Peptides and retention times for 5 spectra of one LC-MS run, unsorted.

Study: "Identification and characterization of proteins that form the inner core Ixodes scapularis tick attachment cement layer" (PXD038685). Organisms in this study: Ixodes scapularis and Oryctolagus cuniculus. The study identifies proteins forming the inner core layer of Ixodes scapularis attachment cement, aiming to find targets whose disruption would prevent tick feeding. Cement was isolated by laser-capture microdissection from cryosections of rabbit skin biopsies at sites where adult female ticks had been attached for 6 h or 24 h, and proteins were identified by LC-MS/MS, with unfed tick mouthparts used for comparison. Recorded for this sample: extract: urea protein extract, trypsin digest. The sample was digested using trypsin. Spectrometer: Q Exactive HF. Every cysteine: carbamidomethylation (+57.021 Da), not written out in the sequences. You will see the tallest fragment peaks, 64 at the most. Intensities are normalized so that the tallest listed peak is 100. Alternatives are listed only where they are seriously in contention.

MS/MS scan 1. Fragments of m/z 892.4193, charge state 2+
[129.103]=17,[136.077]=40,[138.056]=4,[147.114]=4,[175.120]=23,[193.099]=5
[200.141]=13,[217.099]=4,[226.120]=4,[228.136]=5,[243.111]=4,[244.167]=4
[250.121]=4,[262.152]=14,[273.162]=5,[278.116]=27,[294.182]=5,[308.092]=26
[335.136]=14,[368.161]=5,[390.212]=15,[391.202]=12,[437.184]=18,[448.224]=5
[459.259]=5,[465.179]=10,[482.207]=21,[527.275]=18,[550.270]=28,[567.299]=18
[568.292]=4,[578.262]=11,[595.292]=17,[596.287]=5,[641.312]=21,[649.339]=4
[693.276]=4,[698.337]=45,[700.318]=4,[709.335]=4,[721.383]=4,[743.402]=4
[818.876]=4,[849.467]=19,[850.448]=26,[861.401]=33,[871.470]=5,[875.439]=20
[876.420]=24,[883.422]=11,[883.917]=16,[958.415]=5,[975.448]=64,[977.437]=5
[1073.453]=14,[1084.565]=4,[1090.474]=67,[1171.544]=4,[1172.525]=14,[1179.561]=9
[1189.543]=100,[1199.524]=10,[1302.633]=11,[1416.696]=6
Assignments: imm Y (136.077) | y1 (175.120) | int. NI-CO (200.141) | int. NI (228.136) | int. YN-CO (250.121) | y2 (262.152) | int. YN (278.116) | int. GYN (335.136) | b3 (368.161) | y3 (390.212) | int. YNI (391.202) | int. GYNI (448.224) | b4-NH3 (465.179) | b4 (482.207) | y4 (527.275) | a5 (567.299) | b5-NH3 (578.262) | b5 (595.292) | y5 (641.312) | y6 (698.337) | y12-NH3++ (700.318) | y14++ (818.876) | y7 (861.401) | p-H2O++ (883.422) | p-H2O++ isotope (883.917) | y8-NH3 (958.415) | y8 (975.448) | y9-NH3 (1073.453) | y9 (1090.474) | y10-H2O (1171.544) | y10-NH3 (1172.525) | y10 (1189.543) | y11 (1302.633)
Candidate sequences:
1) FGYNIVDNYGNHQSR (prob. 99%)
Eluted at 72.8 min

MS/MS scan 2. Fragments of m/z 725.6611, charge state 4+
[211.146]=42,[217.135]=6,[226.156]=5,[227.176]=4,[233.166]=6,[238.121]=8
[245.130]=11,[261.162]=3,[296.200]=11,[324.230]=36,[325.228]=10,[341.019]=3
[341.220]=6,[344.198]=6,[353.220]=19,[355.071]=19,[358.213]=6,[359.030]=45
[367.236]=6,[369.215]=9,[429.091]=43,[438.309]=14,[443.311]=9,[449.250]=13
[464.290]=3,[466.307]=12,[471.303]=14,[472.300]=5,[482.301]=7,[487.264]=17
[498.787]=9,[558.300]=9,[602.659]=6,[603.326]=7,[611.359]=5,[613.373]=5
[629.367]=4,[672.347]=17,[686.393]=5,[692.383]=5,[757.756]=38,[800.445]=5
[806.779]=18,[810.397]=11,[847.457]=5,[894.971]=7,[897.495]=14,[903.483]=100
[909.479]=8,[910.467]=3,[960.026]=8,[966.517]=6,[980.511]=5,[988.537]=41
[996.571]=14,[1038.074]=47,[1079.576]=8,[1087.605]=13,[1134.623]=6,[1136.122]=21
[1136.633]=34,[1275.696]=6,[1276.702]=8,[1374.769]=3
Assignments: int. PL (211.146) | int. FP-CO (217.135) | int. PK (226.156) | int. LL (227.176) | int. LF-CO (233.166) | b3-H2O (238.121) | int. FP (245.130) | int. LF (261.162) | int. PVV (296.200) | int. PLL (324.230) | int. VPK (325.228) | a4 (341.220) | int. FPV (344.198) | int. PVVG (353.220) | int. LFP (358.213) | int. VGIP (367.236) | b4 (369.215) | y8++ (449.250) | b5-H2O (464.290) | int. PVVGI (466.307) | int. PLLF (471.303) | b5 (482.301) | y4 (487.264) | y9++ (498.787) | y5 (558.300) | y15+++ (602.659) | b6-H2O (611.359) | b6 (629.367) | y6 (672.347) | y18+++ (692.383) | y20+++ (757.756) | y7 (800.445) | y21+++ (806.779) | int. PFFRFD (810.397) | y15-NH3++ (894.971) | y8 (897.495) | y15++ (903.483) | y16++ (960.026) | y17++ (988.537) | y9 (996.571) | y18++ (1038.074) | y19++ (1087.605) | y20++ (1136.122) | y20++ isotope (1136.633)
Candidate sequences:
1) ASPLLFPVVGIPFFRFDVPKNAPTNR (prob. 99%)
Eluted at 127.1 min

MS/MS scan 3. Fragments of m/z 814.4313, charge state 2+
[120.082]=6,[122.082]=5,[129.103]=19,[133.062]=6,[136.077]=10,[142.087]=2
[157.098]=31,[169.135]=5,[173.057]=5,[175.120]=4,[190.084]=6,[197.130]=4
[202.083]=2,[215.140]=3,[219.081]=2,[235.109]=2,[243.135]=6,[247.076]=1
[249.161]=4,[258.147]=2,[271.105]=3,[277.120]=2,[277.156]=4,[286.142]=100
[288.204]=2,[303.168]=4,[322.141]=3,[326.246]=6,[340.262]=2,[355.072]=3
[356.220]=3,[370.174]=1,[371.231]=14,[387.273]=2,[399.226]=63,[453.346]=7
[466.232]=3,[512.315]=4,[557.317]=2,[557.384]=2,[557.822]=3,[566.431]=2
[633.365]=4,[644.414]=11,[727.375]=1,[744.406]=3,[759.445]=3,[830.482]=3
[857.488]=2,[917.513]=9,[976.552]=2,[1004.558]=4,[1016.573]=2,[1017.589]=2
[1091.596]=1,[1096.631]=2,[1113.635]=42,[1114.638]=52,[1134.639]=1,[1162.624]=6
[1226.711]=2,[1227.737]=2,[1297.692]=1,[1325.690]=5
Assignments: imm F (120.082) | y1 (133.062) | imm Y (136.077) | y2-NH3 (173.057) | y2 (190.084) | b2 (202.083) | b3-H2O (271.105) | y3-NH3 (286.142) | y3 (303.168) | int. SAY (322.141) | b4-H2O (370.174) | y4 (466.232) | b7-NH3 (727.375) | b7 (744.406) | b8 (857.488) | b9 (1004.558) | b10 (1091.596) | a11 (1134.639) | b11 (1162.624) | a12 (1297.692) | b12 (1325.690)
Candidate sequences:
1) SNSVLSRLFSAYLGN (prob. 98%)
Eluted at 122.1 min

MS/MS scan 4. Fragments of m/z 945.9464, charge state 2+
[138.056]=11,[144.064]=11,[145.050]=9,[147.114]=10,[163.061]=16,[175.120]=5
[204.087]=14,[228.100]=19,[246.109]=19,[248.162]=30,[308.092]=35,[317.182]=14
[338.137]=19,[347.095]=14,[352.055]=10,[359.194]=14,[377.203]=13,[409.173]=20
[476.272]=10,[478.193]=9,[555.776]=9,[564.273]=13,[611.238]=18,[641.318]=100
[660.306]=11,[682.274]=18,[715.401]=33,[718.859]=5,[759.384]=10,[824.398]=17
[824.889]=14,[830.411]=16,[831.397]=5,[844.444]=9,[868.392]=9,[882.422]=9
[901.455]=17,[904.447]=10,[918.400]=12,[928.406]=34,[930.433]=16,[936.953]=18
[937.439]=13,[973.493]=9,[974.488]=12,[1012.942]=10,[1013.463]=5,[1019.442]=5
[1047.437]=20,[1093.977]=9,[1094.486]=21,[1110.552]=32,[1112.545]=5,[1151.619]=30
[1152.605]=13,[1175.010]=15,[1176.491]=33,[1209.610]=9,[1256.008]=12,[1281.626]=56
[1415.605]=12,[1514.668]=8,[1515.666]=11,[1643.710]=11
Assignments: y1 (147.114) | y2 (248.162) | b3 (338.137) | y3-H2O (359.194) | y3 (377.203) | b4 (409.173) | y4 (476.272) | b5-H2O (478.193) | y10++ (555.776) | b6 (611.238) | b7 (682.274) | y7 (715.401) | y8 (844.444) | b9 (918.400) | p-NH3++ (937.439) | y9 (973.493) | a10 (1019.442) | b10 (1047.437) | y10 (1110.552) | b11 (1176.491) | y11 (1209.610) | b14 (1415.605) | b15 (1514.668) | b15 isotope (1515.666) | b16 (1643.710)
Candidate sequences:
1) (-17.03)-QPEASDAVHEEPAAVETK (prob. 99%)
Eluted at 56.9 min

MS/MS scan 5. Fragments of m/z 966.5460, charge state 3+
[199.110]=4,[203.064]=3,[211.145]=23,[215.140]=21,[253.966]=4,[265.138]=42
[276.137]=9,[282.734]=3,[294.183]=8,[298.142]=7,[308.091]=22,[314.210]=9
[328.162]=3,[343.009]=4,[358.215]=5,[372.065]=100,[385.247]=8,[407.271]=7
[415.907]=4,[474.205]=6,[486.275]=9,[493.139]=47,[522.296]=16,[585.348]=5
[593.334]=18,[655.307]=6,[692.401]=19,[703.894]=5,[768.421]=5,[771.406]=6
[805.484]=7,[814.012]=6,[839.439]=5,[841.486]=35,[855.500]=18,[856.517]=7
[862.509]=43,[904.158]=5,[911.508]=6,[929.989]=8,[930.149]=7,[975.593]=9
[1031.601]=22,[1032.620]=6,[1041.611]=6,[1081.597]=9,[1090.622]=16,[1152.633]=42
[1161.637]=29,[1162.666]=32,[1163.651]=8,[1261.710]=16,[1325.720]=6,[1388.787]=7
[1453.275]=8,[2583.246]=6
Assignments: b2 (215.140) | y2 (294.183) | int. PEA (298.142) | b3 (314.210) | int. PIF (358.215) | b4 (385.247) | y3 (407.271) | int. PIFQ (486.275) | y4 (522.296) | y5 (593.334) | y6 (692.401) | y7 (805.484) | b8 (855.500) | y8 (862.509) | y9 (975.593) | b10 (1081.597) | y10 (1090.622) | b11 (1152.633) | y13 (1388.787)
Candidate sequences:
1) TIVAINKDPEAPIFQVADLGLVADLFK (prob. 99%)
Eluted at 137.6 min